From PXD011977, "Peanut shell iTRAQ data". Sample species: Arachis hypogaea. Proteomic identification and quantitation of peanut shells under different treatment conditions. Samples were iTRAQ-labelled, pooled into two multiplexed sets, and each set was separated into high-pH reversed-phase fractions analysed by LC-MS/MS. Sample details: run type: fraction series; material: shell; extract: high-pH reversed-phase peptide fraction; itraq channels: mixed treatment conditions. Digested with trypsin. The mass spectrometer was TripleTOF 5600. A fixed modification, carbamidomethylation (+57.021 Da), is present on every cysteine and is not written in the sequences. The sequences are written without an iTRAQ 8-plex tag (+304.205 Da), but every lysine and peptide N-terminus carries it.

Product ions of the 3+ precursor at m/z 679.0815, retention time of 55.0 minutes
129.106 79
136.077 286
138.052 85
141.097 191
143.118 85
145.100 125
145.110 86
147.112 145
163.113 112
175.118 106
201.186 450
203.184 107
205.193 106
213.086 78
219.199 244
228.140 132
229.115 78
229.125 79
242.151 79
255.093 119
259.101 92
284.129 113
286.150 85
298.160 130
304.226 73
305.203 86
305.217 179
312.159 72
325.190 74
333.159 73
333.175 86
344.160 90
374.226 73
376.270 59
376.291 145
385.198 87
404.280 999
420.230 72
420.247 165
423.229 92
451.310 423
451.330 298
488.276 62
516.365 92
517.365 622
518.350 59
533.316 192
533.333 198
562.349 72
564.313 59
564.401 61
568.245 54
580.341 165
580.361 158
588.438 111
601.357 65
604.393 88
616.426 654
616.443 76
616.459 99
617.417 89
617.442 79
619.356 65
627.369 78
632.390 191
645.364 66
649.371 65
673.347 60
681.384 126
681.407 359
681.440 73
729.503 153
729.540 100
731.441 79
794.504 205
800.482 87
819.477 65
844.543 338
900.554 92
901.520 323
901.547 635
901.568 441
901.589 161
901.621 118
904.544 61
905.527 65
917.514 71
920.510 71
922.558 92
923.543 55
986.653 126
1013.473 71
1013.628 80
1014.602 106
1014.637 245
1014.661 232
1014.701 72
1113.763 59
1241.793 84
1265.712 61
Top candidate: VLVLDGIVQLTEK
Posterior probability: 99%
Modifications: only the fixed ones; Theoretical neutral mass: 2034.2550 Da; Share of listed intensity explained: 36%; Backbone bonds with an ion: 12 of 12; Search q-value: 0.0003; Stretches of unproven order: none
What each peak is:
  376.291 a1
  404.280 b1
  451.310 y1
  517.365 b2
  562.349 y2-H2O
  580.361 y2
  588.438 a3
  616.426 b3
  645.364 y9-NH3 2+
  681.407 y3
  729.503 b4
  794.504 y4
  844.543 b5
  901.568 b6
  904.544 y5-H2O
  905.527 y5-NH3
  922.558 y5
  986.653 a7
  1014.661 b7
  1241.793 b9